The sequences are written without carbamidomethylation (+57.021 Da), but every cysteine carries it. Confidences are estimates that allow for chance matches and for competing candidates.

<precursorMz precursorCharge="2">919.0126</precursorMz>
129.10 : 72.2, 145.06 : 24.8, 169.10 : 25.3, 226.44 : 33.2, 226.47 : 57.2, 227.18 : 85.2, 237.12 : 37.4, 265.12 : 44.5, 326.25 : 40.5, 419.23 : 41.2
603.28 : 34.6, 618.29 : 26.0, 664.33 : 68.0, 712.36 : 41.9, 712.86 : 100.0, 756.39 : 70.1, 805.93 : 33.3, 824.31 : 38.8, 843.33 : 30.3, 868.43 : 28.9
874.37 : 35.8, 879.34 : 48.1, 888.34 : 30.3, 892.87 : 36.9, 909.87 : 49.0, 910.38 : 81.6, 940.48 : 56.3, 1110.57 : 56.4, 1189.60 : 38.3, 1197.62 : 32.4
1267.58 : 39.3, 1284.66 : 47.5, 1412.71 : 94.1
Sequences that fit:
- LLVVGASSGIGHAVAESAAK	0.90
Elemental formula: C80H137N23O26
Calculated monoisotopic mass: 1836.0105 Da
Error: +0.1 ppm
Backbone bonds with an ion: 7 of 19
Measured neutral mass: 1836.011 Da
Fragment annotation:
| m/z | ion |
|---|---|
| 129.10 | y1-H2O |
| 227.18 | b2 |
| 326.25 | b3 |
| 756.39 | y17(2+) |
| 805.93 | y18(2+) |
| 940.48 | y10 |
| 1110.57 | y12 |
| 1197.62 | y13 |
| 1284.66 | y14 |
| 1412.71 | y16 |

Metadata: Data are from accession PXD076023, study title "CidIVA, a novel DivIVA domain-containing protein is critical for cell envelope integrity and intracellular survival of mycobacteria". FLAG immunoprecipitation from cell lysates; reduction with TCEP, alkylation with iodoacetamide, trypsin digestion 16 h at 37 °C, C18 cleanup; LC-MS/MS on Orbitrap, Proteome Discoverer results. Conditions of this sample: organism: Mycobacterium smegmatis; material: cell lysate immunoprecipitate; treatment: anti-FLAG pull-down; time: 12 h growth. Protease used: trypsin. For these measurements the instrument was orbitrap and fragmentation was done by HCD.